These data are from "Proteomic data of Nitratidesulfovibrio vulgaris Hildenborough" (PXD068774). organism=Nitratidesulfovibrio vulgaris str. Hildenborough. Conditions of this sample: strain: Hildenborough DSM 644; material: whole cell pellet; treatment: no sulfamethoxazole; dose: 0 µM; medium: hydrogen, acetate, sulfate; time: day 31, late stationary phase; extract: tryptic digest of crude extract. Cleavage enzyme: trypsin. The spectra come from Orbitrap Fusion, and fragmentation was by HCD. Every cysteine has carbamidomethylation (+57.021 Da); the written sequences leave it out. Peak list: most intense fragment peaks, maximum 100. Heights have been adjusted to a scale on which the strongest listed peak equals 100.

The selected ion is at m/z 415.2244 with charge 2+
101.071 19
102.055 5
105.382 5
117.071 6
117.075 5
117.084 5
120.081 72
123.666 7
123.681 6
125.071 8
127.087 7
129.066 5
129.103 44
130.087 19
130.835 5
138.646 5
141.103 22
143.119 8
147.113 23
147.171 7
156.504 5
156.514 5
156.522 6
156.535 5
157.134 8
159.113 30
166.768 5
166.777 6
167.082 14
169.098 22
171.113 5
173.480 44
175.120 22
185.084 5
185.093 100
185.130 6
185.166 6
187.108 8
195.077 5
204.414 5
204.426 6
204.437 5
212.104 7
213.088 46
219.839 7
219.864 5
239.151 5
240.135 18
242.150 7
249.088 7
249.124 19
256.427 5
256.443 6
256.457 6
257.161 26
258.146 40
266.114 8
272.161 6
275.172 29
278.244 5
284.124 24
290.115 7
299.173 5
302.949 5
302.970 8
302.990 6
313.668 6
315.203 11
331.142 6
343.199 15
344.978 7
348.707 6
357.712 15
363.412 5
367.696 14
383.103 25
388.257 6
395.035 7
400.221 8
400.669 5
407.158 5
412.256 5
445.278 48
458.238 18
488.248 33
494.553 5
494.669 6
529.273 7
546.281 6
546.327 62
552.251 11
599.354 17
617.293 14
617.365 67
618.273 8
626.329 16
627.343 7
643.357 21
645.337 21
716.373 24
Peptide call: DPATGLQK - 0.99
Chemical formula: C35H60N10O13 | Monoisotopic mass: 828.4341 Da | Explained intensity: 44% | Cleavages seen: 7 of 7 | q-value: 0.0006 | From protein: Tryptophanase (tnaA, Q729Z3) | Precursor neutral mass: 828.434 Da | Order not shown by the fragments: none
Fragment annotation: 101.071 Q immonium, 129.103 y1-H2O, 130.087 y1-NH3, 147.113 y1, 185.093 a2, 195.077 b2-H2O, 213.088 b2, 257.161 y2-H2O, 258.146 y2-NH3, 266.114 b3-H2O, 272.161 TGL internal, 275.172 y2, 284.124 b3, 299.173 GLQ internal, 343.199 ATGL internal, 348.707 y7-H2O^2+, 357.712 y7^2+, 388.257 y3, 400.221 TGLQ internal, 445.278 y4, 546.327 y5, 599.354 y6-H2O, 617.365 y6